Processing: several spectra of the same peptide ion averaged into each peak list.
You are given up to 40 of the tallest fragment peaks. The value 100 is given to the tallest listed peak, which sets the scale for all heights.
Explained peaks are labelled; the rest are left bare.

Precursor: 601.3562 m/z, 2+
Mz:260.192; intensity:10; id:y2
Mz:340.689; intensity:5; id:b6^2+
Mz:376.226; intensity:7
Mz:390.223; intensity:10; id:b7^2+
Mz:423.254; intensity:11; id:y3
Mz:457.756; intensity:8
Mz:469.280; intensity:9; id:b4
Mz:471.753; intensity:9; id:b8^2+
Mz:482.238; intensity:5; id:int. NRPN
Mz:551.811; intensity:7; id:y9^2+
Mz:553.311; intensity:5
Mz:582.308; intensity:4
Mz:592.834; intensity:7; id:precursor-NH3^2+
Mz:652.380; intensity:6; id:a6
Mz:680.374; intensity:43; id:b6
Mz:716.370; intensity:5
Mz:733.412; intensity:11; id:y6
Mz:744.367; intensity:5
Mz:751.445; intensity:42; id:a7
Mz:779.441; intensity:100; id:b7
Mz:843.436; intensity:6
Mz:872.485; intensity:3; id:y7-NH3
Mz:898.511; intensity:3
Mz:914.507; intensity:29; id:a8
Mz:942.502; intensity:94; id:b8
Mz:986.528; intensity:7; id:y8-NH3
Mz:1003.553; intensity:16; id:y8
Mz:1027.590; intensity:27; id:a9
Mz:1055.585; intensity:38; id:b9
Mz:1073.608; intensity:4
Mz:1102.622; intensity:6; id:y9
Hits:
1) VVNRPNVYIK: secure
Chemical formula: C55H92N16O14 | Calculated monoisotopic mass: 1200.6979 Da | Share of listed intensity explained: 91% | Backbone bonds with an ion: 7 of 9 | Residues the ladder does not order: N3-R4, P5-N6

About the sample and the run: Sample from Zea mays. Fragmentation: CID.